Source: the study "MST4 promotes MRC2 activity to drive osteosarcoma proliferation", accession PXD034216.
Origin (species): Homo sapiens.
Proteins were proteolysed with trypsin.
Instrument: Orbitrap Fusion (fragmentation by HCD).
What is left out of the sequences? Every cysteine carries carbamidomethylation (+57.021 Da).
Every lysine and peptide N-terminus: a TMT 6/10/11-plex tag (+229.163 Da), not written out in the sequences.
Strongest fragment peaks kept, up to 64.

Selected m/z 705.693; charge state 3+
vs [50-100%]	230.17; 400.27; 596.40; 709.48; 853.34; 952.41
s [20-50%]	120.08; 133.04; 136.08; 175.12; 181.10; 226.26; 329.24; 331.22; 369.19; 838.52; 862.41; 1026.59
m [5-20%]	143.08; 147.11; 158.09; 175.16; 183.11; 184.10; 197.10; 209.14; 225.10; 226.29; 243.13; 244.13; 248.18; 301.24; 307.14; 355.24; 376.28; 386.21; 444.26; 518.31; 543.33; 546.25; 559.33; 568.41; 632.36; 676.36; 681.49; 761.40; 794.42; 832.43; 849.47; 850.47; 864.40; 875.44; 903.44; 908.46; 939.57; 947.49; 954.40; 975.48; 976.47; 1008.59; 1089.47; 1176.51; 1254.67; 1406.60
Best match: VAPVLETSHVFCCPNR [firm]
Mods: only the fixed ones | Formula: C89[13C]4H148N25[15N]O26S2 | Calculated monoisotopic mass: 2114.0604 Da | Matched intensity: 60% | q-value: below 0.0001 | Source protein: Elongator complex protein 2 (ELP2, Q6IA86) | Organism: Homo sapiens | Observed mass: 2114.057 Da
Ions assigned: 120.08: imm. F, 133.04: imm. C(cam), 158.09: y1-NH3, 175.12: y1, 197.10: int(SH-CO), 225.10: int(SH), 230.17: cleaved tag, 243.13: int(LE), 301.24: a1, 329.24: b1, 369.19: y3-NH3, 386.21: y3, 400.27: b2, 546.25: y4, 596.40: b4, 681.49: a5, 709.48: b5, 838.52: b6, 853.34: y6, 939.57: b7, 952.41: y7, 1008.59: b8-H2O, 1026.59: b8, 1089.47: y8, 1176.51: y9, 1406.60: y11